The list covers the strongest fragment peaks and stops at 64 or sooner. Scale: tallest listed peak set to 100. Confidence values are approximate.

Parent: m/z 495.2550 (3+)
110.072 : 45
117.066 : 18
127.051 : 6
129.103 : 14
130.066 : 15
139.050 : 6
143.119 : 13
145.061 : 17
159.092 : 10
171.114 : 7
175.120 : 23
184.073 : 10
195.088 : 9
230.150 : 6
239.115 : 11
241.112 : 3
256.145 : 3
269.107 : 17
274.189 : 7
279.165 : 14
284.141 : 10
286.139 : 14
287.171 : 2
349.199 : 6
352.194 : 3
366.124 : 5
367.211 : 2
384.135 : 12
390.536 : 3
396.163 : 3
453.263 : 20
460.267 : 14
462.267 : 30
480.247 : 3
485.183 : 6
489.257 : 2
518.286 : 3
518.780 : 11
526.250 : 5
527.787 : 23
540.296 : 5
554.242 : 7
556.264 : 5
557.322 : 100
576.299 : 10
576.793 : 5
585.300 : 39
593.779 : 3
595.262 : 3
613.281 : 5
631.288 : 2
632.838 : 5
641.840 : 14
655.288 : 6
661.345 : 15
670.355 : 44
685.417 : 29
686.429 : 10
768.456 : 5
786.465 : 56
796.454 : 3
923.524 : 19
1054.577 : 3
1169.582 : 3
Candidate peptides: {"GSGLDMHTKPWVR": "high"}
Mods: none; Theoretical neutral mass: 1482.7402 Da; Mass error: +2.0 ppm; Matched intensity: 86%; Backbone bonds with an ion: 11 of 12; Stretches of unproven order: G1-S2
Peak annotations:
110.072 : 45 (immonium H)
117.066 : 18 (a2)
127.051 : 6 (b2-H2O)
129.103 : 14 (unassigned)
130.066 : 15 (unassigned)
139.050 : 6 (unassigned)
143.119 : 13 (internal GL-CO)
145.061 : 17 (b2)
159.092 : 10 (immonium W)
171.114 : 7 (internal GL)
175.120 : 23 (y1)
184.073 : 10 (b3-H2O)
195.088 : 9 (unassigned)
230.150 : 6 (internal TK)
239.115 : 11 (internal HT)
241.112 : 3 (internal MH-CO)
256.145 : 3 (internal PW-CO)
269.107 : 17 (internal MH)
274.189 : 7 (y2)
279.165 : 14 (y4²⁺)
284.141 : 10 (internal PW)
286.139 : 14 (internal GLD)
287.171 : 2 (unassigned)
349.199 : 6 (internal HTK-H2O)
352.194 : 3 (unassigned)
366.124 : 5 (unassigned)
367.211 : 2 (internal HTK)
384.135 : 12 (internal DMH)
390.536 : 3 (unassigned)
396.163 : 3 (unassigned)
453.263 : 20 (y7-H2O²⁺)
460.267 : 14 (y3)
462.267 : 30 (y7²⁺)
480.247 : 3 (unassigned)
485.183 : 6 (internal DMHT)
489.257 : 2 (parent-H2O³⁺)
518.286 : 3 (unassigned)
518.780 : 11 (y8-H2O²⁺)
526.250 : 5 (unassigned)
527.787 : 23 (y8²⁺)
540.296 : 5 (y4-NH3)
554.242 : 7 (unassigned)
556.264 : 5 (unassigned)
557.322 : 100 (y4)
576.299 : 10 (y9-H2O²⁺)
576.793 : 5 (y9-NH3²⁺)
585.300 : 39 (y9²⁺)
593.779 : 3 (unassigned)
595.262 : 3 (unassigned)
613.281 : 5 (unassigned)
631.288 : 2 (unassigned)
632.838 : 5 (y10-H2O²⁺)
641.840 : 14 (y10²⁺)
655.288 : 6 (unassigned)
661.345 : 15 (y11-H2O²⁺)
670.355 : 44 (y11²⁺)
685.417 : 29 (y5)
686.429 : 10 (unassigned)
768.456 : 5 (y6-H2O)
786.465 : 56 (y6)
796.454 : 3 (unassigned)
923.524 : 19 (y7)
1054.577 : 3 (unassigned)
1169.582 : 3 (unassigned)

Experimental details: Source organism: Homo sapiens. Fragmentation by HCD.